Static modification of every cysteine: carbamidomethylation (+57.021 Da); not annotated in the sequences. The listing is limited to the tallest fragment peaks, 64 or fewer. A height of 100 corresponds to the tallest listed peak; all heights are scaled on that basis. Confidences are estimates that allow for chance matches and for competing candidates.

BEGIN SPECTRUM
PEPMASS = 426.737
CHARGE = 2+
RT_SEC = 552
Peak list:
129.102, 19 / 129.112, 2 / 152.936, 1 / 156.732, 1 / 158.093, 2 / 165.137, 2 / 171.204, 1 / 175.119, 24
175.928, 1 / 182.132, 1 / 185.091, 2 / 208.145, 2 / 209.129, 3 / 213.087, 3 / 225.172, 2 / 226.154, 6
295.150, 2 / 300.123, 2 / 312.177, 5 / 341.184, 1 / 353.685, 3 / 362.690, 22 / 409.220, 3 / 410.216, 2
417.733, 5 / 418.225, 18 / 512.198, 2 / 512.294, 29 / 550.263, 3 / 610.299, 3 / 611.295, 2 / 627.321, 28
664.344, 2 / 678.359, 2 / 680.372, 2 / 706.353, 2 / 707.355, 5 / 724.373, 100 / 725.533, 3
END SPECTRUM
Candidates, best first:
* KPDSIHR | 0.50
* KPDSLHR | 0.50
The sequence fits with Ile and with Leu.
Neutral mass: 851.459 Da
Annotation under the best match: 724.373 -> y6, 512.294 -> y4, 627.321 -> y5, 175.119 -> y1, 362.690 -> y6++, 418.225 -> precursor-NH3++, 226.154 -> b2, 417.733 -> precursor-H2O++, 312.177 -> y2, 213.087 -> internal PD, 550.263 -> internal PDSIH, 353.685 -> y6-H2O++, 610.299 -> y5-NH3, 209.129 -> b2-NH3, 208.145 -> b2-H2O, 185.091 -> internal PD-CO, 678.359 -> b6, 129.112 -> imm R, 295.150 -> y2-NH3, 158.093 -> y1-NH3, 341.184 -> b3

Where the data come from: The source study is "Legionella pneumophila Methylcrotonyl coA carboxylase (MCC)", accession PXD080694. Organisms in this study: Legionella pneumophila subsp. pneumophila and Legionella pneumophila subsp. pneumophila str. Philadelphia 1. The sample: strain: Philadelphia 1 (ATCC 33152); extract: StrepXT affinity purification, SDS-PAGE gel band. Cleaved with trypsin. Analysis was carried out on Orbitrap Exploris 240.